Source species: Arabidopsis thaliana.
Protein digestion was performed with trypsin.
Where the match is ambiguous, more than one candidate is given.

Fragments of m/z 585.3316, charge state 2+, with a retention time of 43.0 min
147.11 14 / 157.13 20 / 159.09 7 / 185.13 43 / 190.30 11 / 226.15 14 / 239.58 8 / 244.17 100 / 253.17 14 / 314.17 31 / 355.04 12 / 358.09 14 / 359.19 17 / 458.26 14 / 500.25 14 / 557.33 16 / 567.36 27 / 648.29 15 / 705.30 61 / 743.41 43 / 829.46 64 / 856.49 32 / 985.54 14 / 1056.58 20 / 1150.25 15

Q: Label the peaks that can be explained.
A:
147.11 → y1 +K
244.17 → y2 +P
359.19 → y3 +D
458.26 → y4 +V
557.33 → y5 +V
743.41 → y6 +W
856.49 → y7 +L
985.54 → y8 +E
1056.58 → y9 +A
185.13 → b2 +LA
314.17 → b3 +E
226.15 → y2-18
157.13 → a2
159.09 → imm(W)

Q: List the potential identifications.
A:
1. LAELWVVDPK (confidence 99%)

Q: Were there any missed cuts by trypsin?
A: Zero.

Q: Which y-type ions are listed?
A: y1, y2, y3, y4, y5, y6, y7, y8 and y9.

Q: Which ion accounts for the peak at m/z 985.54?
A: The ion at m/z 985.54 is y8, corresponding to the last 8 residues (ELWVVDPK), charge 1+.